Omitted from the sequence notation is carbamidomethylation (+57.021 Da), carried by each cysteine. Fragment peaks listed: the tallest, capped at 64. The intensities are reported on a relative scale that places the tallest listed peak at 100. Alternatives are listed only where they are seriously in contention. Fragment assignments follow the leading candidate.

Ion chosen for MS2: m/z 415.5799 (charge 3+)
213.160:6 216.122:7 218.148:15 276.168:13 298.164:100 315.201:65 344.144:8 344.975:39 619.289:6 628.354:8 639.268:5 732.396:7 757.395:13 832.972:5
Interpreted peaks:
m/z 213.160: b2
m/z 218.148: y2
m/z 315.201: y3
m/z 344.144: EDV internal
m/z 628.354: y6
m/z 732.396: b6
m/z 757.395: y7
Likeliest peptide: LVFKEDVVPAK
Confidence: 99%
Modifications: none
Formula: C59H97N13O16
Error: +0.2 ppm
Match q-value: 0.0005
Source protein: NAD(P)H-quinone oxidoreductase subunit 1 (ndhA, Q8KX60)
Precursor neutral mass: 1243.718 Da
Order taken from the database: L1-V2, F3-K4, A10-K11

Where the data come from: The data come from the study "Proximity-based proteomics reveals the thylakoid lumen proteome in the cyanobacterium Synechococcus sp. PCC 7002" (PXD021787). Organisms in this study: Synechococcus sp. and Picosynechococcus sp. PCC 7002. APEX2 proximity labelling was used to map the thylakoid lumen proteome of the cyanobacterium Synechococcus sp. PCC 7002. Biotinylated proteins from cells expressing lumen-targeted PsbU-APEX2 were compared with those from cells expressing cytoplasmic GFP-APEX2 (two independent samples each) by label-free proteomics. Conditions of this sample: strain: PCC 7002; material: cells; medium: A+ medium, 37 °C, continuous light; treatment: biotin-phenol 2.5 mM 30 min then H2O2 10 mM 1 min (APEX2 labelling); extract: streptavidin enrichment of biotinylated proteins, on-bead trypsin digest. Peptides were produced with trypsin as the protease. Spectra from Q Exactive HF-X. Peaks come from MaxQuant's processed lists, in which most multiply charged fragments are given as 1+.